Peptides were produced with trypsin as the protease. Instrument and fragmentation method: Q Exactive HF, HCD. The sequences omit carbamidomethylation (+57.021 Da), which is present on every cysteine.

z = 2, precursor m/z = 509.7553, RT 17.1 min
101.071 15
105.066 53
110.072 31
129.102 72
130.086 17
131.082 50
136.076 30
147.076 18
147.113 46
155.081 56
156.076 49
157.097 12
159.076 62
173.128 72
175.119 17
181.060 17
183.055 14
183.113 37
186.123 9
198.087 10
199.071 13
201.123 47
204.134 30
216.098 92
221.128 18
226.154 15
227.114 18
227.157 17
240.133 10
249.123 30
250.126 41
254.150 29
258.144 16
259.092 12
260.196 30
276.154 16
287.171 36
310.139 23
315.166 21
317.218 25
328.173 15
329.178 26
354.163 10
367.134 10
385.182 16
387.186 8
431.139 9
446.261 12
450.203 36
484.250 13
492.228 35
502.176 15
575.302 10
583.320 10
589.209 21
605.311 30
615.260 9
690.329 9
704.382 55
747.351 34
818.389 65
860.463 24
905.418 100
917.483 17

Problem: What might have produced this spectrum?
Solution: ISAGDEEIGK (99%)

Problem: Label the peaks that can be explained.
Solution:
147.113,y1 +K
204.134,y2 +G
317.218,y3 +I
446.261,y4 +E
575.302,y5 +E
690.329,y6 +D
747.351,y7 +G
818.389,y8 +A
905.418,y9 +S
201.123,b2 +IS
329.178,b4 +AG
129.102,y1-H2O
130.086,y1-NH3
186.123,y2-H2O
183.113,b2-H2O
254.150,b3-H2O
173.128,a2
198.087,internal-SAG-H2O
216.098,internal-SAG
431.139,internal-GDEE

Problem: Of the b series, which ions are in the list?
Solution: b2 and b4.